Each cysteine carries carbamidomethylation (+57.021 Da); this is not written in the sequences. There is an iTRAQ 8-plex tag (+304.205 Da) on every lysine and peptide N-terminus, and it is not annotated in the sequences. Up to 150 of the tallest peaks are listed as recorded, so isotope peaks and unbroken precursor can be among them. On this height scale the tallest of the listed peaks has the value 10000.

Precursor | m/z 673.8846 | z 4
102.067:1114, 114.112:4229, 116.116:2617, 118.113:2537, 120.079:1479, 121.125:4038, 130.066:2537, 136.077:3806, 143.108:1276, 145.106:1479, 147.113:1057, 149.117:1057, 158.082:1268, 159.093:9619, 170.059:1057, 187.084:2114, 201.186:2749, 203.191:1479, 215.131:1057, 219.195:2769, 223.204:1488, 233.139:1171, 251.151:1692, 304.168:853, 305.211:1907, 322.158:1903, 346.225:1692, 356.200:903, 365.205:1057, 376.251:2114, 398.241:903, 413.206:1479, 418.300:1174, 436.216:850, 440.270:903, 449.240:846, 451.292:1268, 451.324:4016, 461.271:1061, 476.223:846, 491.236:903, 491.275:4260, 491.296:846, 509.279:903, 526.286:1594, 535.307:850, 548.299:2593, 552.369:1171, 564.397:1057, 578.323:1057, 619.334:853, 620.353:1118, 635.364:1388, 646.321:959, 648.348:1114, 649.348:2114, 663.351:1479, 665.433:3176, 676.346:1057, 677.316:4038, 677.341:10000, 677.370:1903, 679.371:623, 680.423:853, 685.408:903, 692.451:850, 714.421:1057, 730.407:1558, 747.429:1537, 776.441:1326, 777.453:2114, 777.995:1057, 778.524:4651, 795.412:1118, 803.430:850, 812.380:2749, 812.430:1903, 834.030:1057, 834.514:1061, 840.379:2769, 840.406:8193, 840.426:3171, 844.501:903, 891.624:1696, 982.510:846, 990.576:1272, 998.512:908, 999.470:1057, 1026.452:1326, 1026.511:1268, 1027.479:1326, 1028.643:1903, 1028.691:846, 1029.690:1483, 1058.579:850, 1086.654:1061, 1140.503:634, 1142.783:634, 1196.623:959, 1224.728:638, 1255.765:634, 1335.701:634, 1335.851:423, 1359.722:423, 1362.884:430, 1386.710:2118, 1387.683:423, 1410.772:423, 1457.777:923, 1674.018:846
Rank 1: ADGEYWLGLQNLHLLTLK
Estimated probability: 0.99
Lower-ranked matches: nothing close
Modified residues: only the fixed ones; Mass error: -4.3 ppm; Bonds covered: 11 of 17; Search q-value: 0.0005; Source protein: Fibrinogen C-terminal domain-containing protein (MFAP4, A0ABI8A1L0); Protein positions: 106-123; Measured neutral mass: 2691.509 Da
Annotation: 114.11: reporter, 116.12: reporter, 118.11: reporter, 136.08: Y immonium, 159.09: W immonium, 305.21: cleaved tag, 376.25: b1, 451.32: y1, 491.28: b2, 548.30: b3, 564.40: y2, 649.35: a4, 677.34: b4, 778.52: y4, 834.03: y12++, 840.41: b5, 891.62: y5, 1028.69: y6

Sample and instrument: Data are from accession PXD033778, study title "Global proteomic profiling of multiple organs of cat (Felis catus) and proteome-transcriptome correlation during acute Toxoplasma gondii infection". Derived from Felis catus. Sample details: time: 7 days post-infection. Digestion of the proteins employed trypsin. The measurements were made on TripleTOF 5600.